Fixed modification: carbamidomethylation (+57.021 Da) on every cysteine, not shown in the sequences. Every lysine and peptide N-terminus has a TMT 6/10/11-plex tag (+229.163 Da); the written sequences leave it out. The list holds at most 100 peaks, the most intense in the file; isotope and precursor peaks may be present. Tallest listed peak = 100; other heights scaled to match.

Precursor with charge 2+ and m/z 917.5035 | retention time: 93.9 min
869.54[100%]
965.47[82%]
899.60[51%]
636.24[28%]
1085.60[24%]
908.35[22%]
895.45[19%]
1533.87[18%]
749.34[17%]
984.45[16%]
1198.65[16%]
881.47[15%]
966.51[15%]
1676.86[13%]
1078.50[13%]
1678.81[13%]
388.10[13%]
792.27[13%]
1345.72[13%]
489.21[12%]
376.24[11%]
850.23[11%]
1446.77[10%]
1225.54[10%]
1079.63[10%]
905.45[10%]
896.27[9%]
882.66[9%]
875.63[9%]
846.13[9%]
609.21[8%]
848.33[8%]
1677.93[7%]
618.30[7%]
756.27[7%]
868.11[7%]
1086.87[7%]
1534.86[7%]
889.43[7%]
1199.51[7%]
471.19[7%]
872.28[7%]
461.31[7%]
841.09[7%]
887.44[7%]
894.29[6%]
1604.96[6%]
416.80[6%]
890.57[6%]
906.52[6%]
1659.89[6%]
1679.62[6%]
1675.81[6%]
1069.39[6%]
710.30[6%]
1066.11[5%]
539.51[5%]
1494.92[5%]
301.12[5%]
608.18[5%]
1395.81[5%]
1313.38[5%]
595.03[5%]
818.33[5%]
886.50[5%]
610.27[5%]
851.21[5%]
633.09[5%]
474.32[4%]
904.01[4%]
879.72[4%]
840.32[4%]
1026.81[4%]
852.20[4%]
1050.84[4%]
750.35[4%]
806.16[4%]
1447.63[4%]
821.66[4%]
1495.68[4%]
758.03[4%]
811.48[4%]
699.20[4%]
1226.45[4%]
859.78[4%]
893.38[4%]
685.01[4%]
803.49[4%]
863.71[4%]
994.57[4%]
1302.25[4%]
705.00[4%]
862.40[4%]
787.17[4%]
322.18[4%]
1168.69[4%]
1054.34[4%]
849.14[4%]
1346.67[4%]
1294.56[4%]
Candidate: ASTFLTDLFSTVFR, 0.99
Formula: C83[13C]4H133N18[15N]O24; Monoisotopic mass: 1832.9875 Da; Intensity explained: 54%; Cleavages seen: 11 of 13; From protein: Granule associated Rac and RHOG effector protein 1 (GARRE1, O15063); Position in protein: 93-106; Species: Homo sapiens
Fragment ions:
  322.18 y2
  609.21 y5
  756.27 y6
  869.54 y7
  984.45 y8
  1085.60 y9
  1198.65 y10
  1345.72 y11
  1446.77 y12
  1533.87 y13
  301.12 b1
  388.10 b2
  489.21 b3
  636.24 b4
  749.34 b5
  850.23 b6
  965.47 b7
  1078.50 b8
  1225.54 b9
  1659.89 b13
  471.19 b3-18
  618.30 b4-18
  1294.56 b10-18
  1395.81 b11-18
  461.31 a3
  908.35 prec-18^2
  750.35 b5 M+1
  851.21 b6 M+1
  966.51 b7 M+1
  1079.63 b8 M+1
  1199.51 y10 M+1
  1226.45 b9 M+1
  1346.67 y11 M+1
  1447.63 y12 M+1
  1534.86 y13 M+1

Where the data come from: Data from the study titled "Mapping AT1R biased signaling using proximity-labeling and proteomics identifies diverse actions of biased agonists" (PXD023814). The biological material was derived from Homo sapiens. Sample conditions: material: cells (streptavidin-enriched proximity-labeled proteins); genotype: doxycycline-inducible AT1R-APEX overexpression; extract: biotin-streptavidin enrichment; method: TMT multiplexed labeling, Orbitrap. The protease used was trypsin. Peptide fragmentation: CID. Expect fragment mass errors of up to 0.5 m/z.